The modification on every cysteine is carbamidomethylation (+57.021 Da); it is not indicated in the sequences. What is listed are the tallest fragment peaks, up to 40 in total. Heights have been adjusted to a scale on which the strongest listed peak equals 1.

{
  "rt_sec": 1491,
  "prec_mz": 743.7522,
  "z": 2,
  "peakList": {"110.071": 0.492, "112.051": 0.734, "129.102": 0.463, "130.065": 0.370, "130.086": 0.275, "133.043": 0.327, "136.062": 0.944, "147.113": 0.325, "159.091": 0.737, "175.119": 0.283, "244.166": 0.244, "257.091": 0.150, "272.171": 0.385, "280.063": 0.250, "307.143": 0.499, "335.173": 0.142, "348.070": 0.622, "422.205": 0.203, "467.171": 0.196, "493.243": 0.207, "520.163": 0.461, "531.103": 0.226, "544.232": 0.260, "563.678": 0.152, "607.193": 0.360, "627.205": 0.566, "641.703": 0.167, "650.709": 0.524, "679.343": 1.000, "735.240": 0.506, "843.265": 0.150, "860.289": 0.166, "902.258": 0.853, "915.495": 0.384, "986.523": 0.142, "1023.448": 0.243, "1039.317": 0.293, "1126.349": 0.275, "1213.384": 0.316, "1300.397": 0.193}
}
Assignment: WSSSHCDCCCK
How sure: 99%
Modified residues: only the fixed ones
Chemical formula: C56H83N19O21S4
Cleavages seen: 9 of 10
Source protein: BTB/POZ domain-containing protein KCTD16 (Kctd16, Q5DTY9)
Location: 283-293
Protein's organism: Mus musculus
Order not fixed by the main ion series: C6-D7
Annotated peaks: H immonium (110.071); y1-H2O (129.102); y1-NH3 (130.086); C(cam) immonium (133.043); y1 (147.113); W immonium (159.091); y2 (307.143); y3 (467.171); y7(2+) (520.163); y8(2+) (563.678); y9(2+) (607.193); y4 (627.205); y10-H2O(2+) (641.703); y10(2+) (650.709); precursor-NH3(2+) (735.240); b7 (860.289); y6 (902.258); y7 (1039.317); y8 (1126.349); y9 (1213.384); y10 (1300.397)

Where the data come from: The sample under study is from Mus musculus. Conditions of this sample: genotype: wild type. The enzyme used for digestion was trypsin. Acquisition details: instrument Q Exactive Plus, fragmentation HCD.